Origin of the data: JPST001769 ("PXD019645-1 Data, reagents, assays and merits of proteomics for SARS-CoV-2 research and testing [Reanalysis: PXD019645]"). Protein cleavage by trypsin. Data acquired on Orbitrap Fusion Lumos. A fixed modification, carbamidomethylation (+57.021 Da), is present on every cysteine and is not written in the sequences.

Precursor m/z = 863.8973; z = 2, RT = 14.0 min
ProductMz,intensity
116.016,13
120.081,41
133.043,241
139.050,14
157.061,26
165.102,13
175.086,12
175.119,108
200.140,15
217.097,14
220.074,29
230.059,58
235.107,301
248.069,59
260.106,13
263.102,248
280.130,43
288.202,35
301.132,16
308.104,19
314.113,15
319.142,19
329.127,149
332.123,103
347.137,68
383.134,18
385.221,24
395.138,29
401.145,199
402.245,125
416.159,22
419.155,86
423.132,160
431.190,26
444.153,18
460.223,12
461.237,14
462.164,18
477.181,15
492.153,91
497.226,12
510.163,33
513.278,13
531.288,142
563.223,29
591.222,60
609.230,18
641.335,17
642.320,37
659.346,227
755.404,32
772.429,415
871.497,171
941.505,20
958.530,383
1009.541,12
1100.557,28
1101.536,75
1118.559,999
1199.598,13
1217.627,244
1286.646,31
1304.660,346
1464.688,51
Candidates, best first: {"DFCSVCSVLQENLR": "99%"}
Mods: only the fixed ones | Elemental formula: C71H115N21O25S2 | Explained intensity: 87% | Order taken from the database: D1-F2
Peaks accounted for: 175.119 -> y1, 288.202 -> y2, 402.245 -> y3, 531.288 -> y4, 659.346 -> y5, 772.429 -> y6, 871.497 -> y7, 958.530 -> y8, 1118.559 -> y9, 1217.627 -> y10, 1304.660 -> y11, 1464.688 -> y12, 263.102 -> b2, 423.132 -> b3, 510.163 -> b4, 609.230 -> b5, 385.221 -> y3-NH3, 513.278 -> y4-H2O, 641.335 -> y5-H2O, 642.320 -> y5-NH3, 755.404 -> y6-NH3, 941.505 -> y8-NH3, 1100.557 -> y9-H2O, 1101.536 -> y9-NH3, 1286.646 -> y11-H2O, 492.153 -> b4-H2O, 591.222 -> b5-H2O, 235.107 -> a2, 395.138 -> a3, 220.074 -> internal CS-CO, 230.059 -> internal CS-H2O, 248.069 -> internal CS, 260.106 -> internal VC, 308.104 -> internal FC, 329.127 -> internal CSV-H2O, 347.137 -> internal CSV, 460.223 -> internal CSVL, 120.081 -> immonium F, 133.043 -> immonium C(cam)